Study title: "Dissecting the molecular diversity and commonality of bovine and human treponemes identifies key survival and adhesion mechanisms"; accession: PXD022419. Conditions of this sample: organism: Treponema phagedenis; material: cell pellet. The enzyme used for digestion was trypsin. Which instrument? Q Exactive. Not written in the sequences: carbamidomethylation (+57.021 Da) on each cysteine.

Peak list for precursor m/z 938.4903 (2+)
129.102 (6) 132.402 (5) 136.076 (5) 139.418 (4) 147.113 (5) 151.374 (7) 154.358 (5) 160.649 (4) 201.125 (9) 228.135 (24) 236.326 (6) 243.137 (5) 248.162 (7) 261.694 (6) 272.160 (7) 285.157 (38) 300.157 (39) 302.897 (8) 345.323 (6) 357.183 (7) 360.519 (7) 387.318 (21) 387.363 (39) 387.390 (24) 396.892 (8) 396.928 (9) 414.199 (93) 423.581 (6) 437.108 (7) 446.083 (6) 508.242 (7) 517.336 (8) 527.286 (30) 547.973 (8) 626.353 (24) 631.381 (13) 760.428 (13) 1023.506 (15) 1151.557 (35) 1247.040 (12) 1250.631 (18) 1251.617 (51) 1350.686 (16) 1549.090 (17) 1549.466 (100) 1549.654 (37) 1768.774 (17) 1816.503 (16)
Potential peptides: {"[+43.0058]-ALGELVVEFDENGLVTK": "90%"}
Modifications: carbamylation on the N-terminus
Bonds covered: 11 of 16
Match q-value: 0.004
Measured neutral mass: 1874.966 Da
Order not shown by the fragments: A1-L2, E8-D10, G13-V15
Peak labels:
ion	m/z
y1-H2O	129.102
y1	147.113
b2	228.135
y2	248.162
b3	285.157
internal-LGE	300.157
b4	414.199
y5	517.336
b5	527.286
b6	626.353
y6	631.381
y7	760.428
y10	1151.557
y11	1250.631